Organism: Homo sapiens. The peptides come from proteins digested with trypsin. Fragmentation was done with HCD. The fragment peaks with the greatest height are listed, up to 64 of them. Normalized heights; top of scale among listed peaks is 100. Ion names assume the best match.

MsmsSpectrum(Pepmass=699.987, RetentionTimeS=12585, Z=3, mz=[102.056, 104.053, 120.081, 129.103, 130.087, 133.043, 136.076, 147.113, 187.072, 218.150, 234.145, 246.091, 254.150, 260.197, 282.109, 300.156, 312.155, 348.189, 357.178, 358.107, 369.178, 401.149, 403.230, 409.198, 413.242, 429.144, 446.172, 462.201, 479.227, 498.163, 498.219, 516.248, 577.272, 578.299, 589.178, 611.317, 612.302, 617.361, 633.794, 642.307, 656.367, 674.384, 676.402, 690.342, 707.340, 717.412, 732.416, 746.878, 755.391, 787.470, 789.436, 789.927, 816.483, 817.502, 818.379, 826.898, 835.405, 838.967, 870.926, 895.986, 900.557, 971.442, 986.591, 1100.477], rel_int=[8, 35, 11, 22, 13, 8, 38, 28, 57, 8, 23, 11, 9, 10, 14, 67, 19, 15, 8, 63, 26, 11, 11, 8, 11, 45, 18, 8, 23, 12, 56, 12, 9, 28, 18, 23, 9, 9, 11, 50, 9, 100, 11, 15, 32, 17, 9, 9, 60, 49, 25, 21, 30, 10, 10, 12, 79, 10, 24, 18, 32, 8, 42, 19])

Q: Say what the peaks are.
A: 147.113 -> y(1); 234.145 -> y(2); 348.189 -> y(3); 479.227 -> y(4); 578.299 -> y(5); 707.340 -> y(6); 835.405 -> y(7); 642.307 -> y(10)^2; 755.391 -> y(12)^2; 870.926 -> y(14)^2; 358.107 -> b(3); 429.144 -> b(4); 589.178 -> b(5); 971.442 -> b(8); 129.103 -> y(1)-18; 130.087 -> y(1)-17; 462.201 -> y(4)-17; 818.379 -> y(7)-17; 409.198 -> y(7)-18^2; 633.794 -> y(10)-17^2; 690.342 -> y(11)-17^2; 746.878 -> y(12)-17^2; 826.898 -> y(13)-17^2; 401.149 -> a(4); 246.091 -> internal MN; 357.178 -> internal QEV; 577.272 -> internal REYQ; 102.056 -> imm(E); 104.053 -> imm(M); 133.043 -> imm(C(cam)); 136.076 -> imm(Y)

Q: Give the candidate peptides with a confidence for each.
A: [Gln->pyro-Glu]-QDMAC[Carbamidomethyl]LIREYQEVMNSK
ID confidence: 0.99
Alternative assignments: n/a

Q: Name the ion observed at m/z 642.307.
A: The annotation at m/z 642.307 is y(10)^2, which stands for the last 10 residues (REYQEVMNSK), charge 2+.

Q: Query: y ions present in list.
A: y1, y2, y3, y4, y5, y6, y7, y10, y12 and y14.

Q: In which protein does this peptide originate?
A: Keratin, type II cuticular Hb3 (KRT83, P78385), residues 385 to 401 (shared; other genes: 3).